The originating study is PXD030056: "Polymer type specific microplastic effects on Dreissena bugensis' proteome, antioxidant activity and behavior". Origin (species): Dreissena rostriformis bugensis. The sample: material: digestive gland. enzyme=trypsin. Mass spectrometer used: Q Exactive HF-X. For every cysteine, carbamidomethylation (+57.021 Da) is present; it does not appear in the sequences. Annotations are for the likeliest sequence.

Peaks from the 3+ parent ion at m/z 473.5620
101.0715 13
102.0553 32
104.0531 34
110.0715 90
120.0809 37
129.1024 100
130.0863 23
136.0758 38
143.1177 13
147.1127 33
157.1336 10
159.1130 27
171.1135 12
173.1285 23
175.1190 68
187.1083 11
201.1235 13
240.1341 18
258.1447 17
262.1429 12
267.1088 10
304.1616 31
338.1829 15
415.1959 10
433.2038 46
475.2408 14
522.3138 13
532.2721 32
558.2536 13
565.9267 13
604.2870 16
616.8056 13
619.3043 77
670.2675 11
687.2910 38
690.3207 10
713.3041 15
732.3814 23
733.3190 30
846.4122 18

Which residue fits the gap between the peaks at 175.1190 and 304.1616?
The gap comes to 129.0426. The residue that fits is glutamate (E), residue mass 129.0426.

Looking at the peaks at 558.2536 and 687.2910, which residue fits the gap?
Measured gap 129.0374 versus residue mass 129.0426: a match to glutamate (E).

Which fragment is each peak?
175.12: y1 +R
304.16: y2 +E
433.20: y3 +E
532.27: y4 +V
619.30: y5 +S
732.38: y6 +L
258.14: b2 +KE
558.25: b5 +ENG
687.29: b6 +E
415.20: y3-H2O
240.13: b2-H2O
670.27: b6-NH3
102.06: E immonium

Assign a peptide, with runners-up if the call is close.
KEENGELSVEER (near certain, 99%)

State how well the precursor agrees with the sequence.
The computed m/z is 473.5634; the error is therefore -3.0 ppm.

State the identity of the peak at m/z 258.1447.
The peak at m/z 258.1447 belongs to b2, i.e. the first 2 residues (KE), charge 1+.

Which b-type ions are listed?
b2, b5 and b6.